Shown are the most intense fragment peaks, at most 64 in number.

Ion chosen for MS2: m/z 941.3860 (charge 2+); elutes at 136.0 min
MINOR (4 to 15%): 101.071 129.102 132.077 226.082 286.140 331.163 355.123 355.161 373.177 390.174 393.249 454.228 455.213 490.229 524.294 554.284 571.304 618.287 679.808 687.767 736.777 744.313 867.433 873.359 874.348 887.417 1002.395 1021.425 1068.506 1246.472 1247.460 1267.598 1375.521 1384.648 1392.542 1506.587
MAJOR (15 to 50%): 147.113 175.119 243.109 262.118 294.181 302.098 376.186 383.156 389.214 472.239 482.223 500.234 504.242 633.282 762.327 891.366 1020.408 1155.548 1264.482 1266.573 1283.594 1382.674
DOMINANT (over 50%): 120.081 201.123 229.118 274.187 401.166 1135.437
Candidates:
1. DLFNQEDEEEEDDVR - 0.99
Formula: C76H112N20O36; Calculated mass: 1880.7548 Da; Precursor mass error: +1.4 ppm; Bonds covered: 13 of 14; Taxon: Homo sapiens
Peak labels:
120.081,immonium F
274.187,y2+
201.123,a2+
1135.437,y9+
229.118,b2+
1264.482,y10+
891.366,y7+
1020.408,y8+
762.327,y6+
633.282,y5+
262.118,int(FN)
175.119,y1+
504.242,y4+
243.109,int(NQ)
376.186,b3+
389.214,y3+
1506.587,y12+
1375.521,y11-NH3+
1002.395,y8-H2O+
1246.472,y10-H2O+
490.229,b4+
1392.542,y11+
873.359,y7-H2O+
1247.460,y10-NH3+
744.313,y6-H2O+
687.767,y11-H2O++
390.174,int(FNQ)
874.348,y7-NH3+
618.287,b5+
101.071,immonium Q

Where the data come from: The specimen is from Homo sapiens. Recorded for this sample: material: ejaculated spermatozoa. Digestion: trypsin. The data were collected using HCD fragmentation.